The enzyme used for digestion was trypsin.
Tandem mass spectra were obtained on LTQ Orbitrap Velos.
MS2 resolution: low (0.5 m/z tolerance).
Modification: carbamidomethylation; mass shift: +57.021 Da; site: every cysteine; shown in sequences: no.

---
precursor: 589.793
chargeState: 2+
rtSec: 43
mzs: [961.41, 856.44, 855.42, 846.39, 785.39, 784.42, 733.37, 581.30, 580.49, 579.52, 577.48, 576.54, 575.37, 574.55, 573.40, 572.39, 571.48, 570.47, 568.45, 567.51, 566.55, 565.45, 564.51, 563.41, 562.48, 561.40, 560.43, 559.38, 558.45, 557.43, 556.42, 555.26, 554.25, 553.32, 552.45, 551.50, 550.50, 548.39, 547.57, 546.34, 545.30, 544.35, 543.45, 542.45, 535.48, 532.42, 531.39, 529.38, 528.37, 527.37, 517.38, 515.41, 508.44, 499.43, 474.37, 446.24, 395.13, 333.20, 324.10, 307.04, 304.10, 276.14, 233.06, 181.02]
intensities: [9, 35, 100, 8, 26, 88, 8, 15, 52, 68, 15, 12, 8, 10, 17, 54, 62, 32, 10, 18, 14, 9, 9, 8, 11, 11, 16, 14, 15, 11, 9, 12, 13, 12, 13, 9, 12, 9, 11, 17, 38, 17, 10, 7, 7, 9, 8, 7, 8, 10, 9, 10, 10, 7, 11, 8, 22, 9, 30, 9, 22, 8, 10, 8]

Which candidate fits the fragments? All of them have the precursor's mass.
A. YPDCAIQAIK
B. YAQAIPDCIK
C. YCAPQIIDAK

Candidate C.

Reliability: very strong, 99%
Annotation:
324.10  b2
333.20  y3
395.13  b3
446.24  y4
499.43  y9-H2O++
508.44  y9++
542.45  y5-NH3
559.38  y5
733.37  b6
784.42  y7
785.39  y7 M+1
846.39  b7
855.42  y8
856.44  y8 M+1
961.41  b8